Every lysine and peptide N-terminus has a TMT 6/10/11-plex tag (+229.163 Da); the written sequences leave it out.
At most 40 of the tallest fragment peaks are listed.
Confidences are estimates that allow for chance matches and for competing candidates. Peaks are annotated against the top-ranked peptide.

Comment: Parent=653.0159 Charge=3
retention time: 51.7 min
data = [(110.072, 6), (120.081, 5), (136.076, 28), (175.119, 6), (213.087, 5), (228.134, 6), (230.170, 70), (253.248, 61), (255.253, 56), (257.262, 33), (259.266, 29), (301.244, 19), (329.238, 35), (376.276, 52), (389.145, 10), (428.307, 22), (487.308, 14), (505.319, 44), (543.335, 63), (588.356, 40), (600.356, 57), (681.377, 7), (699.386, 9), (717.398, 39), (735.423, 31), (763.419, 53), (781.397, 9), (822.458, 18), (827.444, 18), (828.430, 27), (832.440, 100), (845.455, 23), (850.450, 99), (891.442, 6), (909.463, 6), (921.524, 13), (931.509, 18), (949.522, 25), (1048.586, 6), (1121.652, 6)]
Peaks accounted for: 376.276 = y1 +K | 505.319 = y2 +E | 781.397 = y4 +EM(ox) | 909.463 = y5 +Q | 329.238 = b1 +V | 428.307 = b2 +V | 543.335 = b3 +D | 600.356 = b4 +G | 763.419 = b5 +Y | 850.450 = b6 +S | 949.522 = b7 +V | 1048.586 = b8 +V | 487.308 = y2-18 | 588.356 = y3-64 | 717.398 = y4-64 | 845.455 = y5-64 | 891.442 = y5-18 | 832.440 = b6-18 | 931.509 = b7-18 | 301.244 = a1 | 735.423 = a5 | 822.458 = a6 | 921.524 = a7 | 228.134 = internal VQ | 136.076 = Imm-Y | 230.170 = tag ion
Candidate sequences:
1) VVDGYSVVQEM(ox)EK 0.99
PTMs: oxidation on M11
Chemical formula: C80[13C]8H143N17[15N]2O28S
Calculated monoisotopic mass: 1956.0280 Da
Intensity explained: 76%
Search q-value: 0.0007

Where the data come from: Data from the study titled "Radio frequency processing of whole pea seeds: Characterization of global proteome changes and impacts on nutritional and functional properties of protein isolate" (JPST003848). Taxonomy: Lathyrus oleraceus subsp. oleraceus. Experimental condition: material: seed protein isolate. Digestion of the proteins employed trypsin. What were the spectra measured on? Q Exactive.